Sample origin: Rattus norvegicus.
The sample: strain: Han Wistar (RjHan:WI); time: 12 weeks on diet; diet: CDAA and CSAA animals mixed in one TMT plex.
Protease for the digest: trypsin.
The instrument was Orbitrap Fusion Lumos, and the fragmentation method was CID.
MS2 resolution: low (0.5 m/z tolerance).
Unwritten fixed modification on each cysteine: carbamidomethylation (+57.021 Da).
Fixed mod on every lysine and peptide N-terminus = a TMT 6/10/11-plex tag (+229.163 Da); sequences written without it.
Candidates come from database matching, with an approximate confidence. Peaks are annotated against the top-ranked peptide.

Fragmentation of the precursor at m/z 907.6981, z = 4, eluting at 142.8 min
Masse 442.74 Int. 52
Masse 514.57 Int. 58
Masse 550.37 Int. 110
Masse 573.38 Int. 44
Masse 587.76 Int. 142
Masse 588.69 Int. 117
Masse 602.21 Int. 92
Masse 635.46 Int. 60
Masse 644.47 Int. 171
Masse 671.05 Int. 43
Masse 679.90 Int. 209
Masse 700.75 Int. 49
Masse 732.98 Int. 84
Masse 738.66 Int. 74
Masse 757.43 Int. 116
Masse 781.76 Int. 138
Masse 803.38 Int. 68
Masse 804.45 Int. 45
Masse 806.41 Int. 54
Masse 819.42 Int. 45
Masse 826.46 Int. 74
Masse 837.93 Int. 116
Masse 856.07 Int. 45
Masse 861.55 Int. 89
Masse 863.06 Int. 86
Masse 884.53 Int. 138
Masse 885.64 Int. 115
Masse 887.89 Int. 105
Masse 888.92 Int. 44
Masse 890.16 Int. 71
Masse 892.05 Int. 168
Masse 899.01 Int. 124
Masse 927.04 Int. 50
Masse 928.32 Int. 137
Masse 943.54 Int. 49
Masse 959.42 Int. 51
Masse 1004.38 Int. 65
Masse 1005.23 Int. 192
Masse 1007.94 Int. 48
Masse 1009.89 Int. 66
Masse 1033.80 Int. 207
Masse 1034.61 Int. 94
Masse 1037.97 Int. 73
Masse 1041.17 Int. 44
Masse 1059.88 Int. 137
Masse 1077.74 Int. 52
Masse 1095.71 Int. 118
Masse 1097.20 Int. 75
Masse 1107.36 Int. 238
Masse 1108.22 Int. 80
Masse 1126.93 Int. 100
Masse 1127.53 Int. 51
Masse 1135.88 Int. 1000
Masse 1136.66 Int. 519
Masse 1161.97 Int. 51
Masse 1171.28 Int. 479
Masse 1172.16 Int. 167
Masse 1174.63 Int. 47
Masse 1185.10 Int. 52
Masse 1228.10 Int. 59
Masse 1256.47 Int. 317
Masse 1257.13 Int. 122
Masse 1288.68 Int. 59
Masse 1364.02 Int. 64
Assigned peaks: [(863.06, "y12++"), (927.04, "y13++ +Q"), (1005.23, "y15++ +GV"), (1033.80, "y16++ +G"), (1107.36, "y17++ +M(ox)"), (1135.88, "y18++ +G"), (757.43, "y18+++"), (1171.28, "y19++ +A"), (1256.47, "y21++ +GL"), (837.93, "y21+++"), (861.55, "y22+++ +A"), (602.21, "b3+ +SVW"), (803.38, "b6+ +GGS"), (959.42, "b8+ +VG"), (1174.63, "b11+ +SAG"), (644.47, "b12++ +L"), (679.90, "b13++ +A"), (781.76, "b15++ +GM(ox)"), (943.54, "b19-H2O++"), (804.45, "b6+ isotope")]
Matches:
1) SVWGGSVGSAGLAGM(ox)GGVQTEKETM(ox)QDLNDR (prob. 0.90)
Chemical formula: C145[13C]8H249N41[15N]2O54S2
Explained intensity: 48%
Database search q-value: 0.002
From protein: Keratin, type I cytoskeletal 18 (Krt18, Q5BJY9)
Organism: Rattus norvegicus
Order not shown by the fragments: S1-W3, G4-S6, V7-G8, G17-V18, T20-R31